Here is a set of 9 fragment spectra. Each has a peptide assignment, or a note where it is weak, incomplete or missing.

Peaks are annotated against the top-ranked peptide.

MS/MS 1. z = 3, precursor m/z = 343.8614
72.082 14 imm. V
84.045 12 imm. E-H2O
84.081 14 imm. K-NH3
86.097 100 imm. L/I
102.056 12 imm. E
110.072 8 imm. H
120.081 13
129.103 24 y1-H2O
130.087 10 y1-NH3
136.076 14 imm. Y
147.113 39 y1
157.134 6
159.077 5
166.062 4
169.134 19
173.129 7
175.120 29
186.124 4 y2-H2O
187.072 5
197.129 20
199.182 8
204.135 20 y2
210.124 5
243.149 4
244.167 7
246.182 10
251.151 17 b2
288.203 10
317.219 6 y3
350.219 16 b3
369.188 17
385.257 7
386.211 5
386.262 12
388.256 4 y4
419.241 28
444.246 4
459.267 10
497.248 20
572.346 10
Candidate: IHVYEAIGK (99%)
Monoisotopic mass: 1028.5655 Da
Explained intensity: 54%
Backbone bonds with an ion: 6 of 8
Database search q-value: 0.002
Protein match: Biotin carboxylase (SMACR_09567, A0A8S8ZG96)
Protein's organism: Sordaria macrospora
Order not fixed by the main ion series: I1-H2, Y4-E5

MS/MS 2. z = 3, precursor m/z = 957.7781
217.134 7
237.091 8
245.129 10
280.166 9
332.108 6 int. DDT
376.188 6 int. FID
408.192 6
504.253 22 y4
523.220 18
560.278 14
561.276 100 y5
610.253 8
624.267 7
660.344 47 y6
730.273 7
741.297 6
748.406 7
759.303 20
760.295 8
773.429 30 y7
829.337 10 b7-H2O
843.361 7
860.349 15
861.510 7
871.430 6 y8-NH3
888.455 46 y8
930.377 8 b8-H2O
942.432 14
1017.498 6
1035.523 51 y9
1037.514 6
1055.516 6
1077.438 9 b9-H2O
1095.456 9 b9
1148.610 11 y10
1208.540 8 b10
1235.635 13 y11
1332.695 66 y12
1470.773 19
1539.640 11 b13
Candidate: IDGNC(cam)WTTFIDDTPSLFDLVGSQNR (90%)
Monoisotopic mass: 2870.3181 Da
Explained intensity: 68%
Backbone bonds with an ion: 11 of 24
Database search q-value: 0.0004
Protein match: Pyruvate carboxylase (SMACR_05967, A0A8S8ZUM7)
Protein's organism: Sordaria macrospora
Order not fixed by the main ion series: I1-F9, D11-T13, S22-R25

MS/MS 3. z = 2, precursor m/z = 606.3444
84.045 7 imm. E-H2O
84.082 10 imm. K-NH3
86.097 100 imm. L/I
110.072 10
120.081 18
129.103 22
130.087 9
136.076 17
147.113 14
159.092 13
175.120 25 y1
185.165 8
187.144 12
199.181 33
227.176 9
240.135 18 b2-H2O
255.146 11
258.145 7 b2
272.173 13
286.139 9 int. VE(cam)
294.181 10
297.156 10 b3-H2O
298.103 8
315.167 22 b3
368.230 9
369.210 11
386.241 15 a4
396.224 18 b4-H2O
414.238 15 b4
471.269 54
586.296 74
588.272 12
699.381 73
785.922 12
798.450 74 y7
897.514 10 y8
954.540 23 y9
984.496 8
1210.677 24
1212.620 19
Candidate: KEGVE(cam)VIPGAR (70%); alternatively something else (30%)

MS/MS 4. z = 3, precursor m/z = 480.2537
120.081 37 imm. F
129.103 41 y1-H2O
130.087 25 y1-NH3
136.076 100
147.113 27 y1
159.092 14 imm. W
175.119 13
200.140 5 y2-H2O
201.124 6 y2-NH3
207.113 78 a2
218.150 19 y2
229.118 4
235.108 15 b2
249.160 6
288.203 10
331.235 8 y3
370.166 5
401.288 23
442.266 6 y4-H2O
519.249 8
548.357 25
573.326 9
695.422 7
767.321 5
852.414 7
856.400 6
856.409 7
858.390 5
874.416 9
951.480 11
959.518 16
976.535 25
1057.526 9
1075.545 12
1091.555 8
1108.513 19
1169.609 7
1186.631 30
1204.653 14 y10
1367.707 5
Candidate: SFSTEKWIEIAK (80%); alternatively something else (20%)

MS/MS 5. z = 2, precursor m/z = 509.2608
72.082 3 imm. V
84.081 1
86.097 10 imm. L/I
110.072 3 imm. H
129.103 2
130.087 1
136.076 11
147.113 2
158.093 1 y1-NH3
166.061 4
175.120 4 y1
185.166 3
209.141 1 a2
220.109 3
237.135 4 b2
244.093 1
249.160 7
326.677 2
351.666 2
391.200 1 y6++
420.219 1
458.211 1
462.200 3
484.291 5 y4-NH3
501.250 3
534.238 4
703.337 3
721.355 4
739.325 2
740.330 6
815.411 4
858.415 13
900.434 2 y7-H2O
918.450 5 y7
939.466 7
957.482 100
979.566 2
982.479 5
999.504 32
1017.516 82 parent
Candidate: VHELNVIR with a calcium ion in place of two protons (+37.947 Da) (unlocalised) (40%); alternatively something else (60%)

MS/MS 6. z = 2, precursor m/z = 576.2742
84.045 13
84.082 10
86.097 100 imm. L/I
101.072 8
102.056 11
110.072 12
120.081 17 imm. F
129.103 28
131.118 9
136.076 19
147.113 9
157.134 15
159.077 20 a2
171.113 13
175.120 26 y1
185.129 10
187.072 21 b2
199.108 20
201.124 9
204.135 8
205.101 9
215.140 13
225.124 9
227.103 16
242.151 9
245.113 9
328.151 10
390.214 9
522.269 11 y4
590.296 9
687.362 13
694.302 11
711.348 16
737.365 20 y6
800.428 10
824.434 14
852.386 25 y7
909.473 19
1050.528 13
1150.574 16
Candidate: DALDNTFAT(fo)R (85%); alternatively something else (15%)
Monoisotopic mass: 1150.5255 Da
Explained intensity: 37%
Backbone bonds with an ion: 5 of 9
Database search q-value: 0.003
Protein match: 40S ribosomal protein S4 (SMACR_05267, A0A8S9A292)
Protein's organism: Sordaria macrospora
Order not fixed by the main ion series: D1-A2, N5-T6, F7-T9

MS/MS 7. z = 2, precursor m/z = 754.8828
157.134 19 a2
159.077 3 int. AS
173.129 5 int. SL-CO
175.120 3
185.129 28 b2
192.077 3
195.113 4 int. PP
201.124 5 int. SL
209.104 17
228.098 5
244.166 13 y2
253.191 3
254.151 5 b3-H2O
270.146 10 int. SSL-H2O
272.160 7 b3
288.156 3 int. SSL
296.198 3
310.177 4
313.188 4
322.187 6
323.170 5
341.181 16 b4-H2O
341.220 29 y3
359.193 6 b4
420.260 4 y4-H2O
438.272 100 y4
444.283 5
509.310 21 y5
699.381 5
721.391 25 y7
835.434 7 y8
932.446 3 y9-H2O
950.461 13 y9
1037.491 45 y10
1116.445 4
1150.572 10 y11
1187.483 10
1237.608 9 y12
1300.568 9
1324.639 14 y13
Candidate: IASSLSS(fo)NPDAPPPK (90%)
Monoisotopic mass: 1507.7518 Da
Explained intensity: 83%
Backbone bonds with an ion: 11 of 14
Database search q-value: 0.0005
Protein match: BCAS2 protein (SMACR_03234, A0A8S8ZWN6)
Protein's organism: Sordaria macrospora
Order not fixed by the main ion series: I1-A2, P9-D10, P14-K15

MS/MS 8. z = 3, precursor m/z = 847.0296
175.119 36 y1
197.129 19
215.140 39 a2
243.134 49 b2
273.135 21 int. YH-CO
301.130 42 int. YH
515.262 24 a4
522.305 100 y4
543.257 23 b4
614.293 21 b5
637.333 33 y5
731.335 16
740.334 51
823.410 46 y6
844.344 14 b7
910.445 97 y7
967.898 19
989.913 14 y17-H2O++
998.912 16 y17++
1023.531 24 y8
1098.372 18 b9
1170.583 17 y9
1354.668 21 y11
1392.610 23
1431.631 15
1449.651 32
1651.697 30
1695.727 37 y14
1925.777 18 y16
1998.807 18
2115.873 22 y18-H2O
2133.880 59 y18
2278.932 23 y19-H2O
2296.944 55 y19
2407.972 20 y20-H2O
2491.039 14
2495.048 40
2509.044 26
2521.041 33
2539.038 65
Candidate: IEYHADDTDSPSFLSWDFSLR + a calcium ion in place of two protons (+37.947 Da) (site open) (90%)
Protein match: Biotin carboxylase (SMACR_09567, A0A8S8ZG96)
Protein's organism: Sordaria macrospora

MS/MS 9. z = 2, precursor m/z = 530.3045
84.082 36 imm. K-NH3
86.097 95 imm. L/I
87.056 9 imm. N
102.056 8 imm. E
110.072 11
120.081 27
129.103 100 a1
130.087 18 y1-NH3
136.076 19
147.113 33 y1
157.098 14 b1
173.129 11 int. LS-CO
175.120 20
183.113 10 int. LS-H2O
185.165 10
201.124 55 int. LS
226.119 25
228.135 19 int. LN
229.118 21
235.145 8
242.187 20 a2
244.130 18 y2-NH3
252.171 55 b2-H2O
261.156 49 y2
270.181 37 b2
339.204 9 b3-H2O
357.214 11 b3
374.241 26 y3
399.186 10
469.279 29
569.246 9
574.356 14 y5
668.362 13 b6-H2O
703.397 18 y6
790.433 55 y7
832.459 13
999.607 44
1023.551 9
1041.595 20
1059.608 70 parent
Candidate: (fo)-KLSETVLNK (85%); alternatively something else (15%)
Monoisotopic mass: 1058.5972 Da
Explained intensity: 75%
Backbone bonds with an ion: 7 of 8
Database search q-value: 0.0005
Protein match: Transketolase (SMACR_04018, A0A8S8ZPE7)
Protein's organism: Sordaria macrospora
Order not fixed by the main ion series: T5-V6

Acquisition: organism=Sordaria macrospora. Proteolysis: trypsin. Note that the instrument was Q Exactive HF. Fragment m/z values are singly charged equivalents where a charge could be assigned, and as recorded otherwise.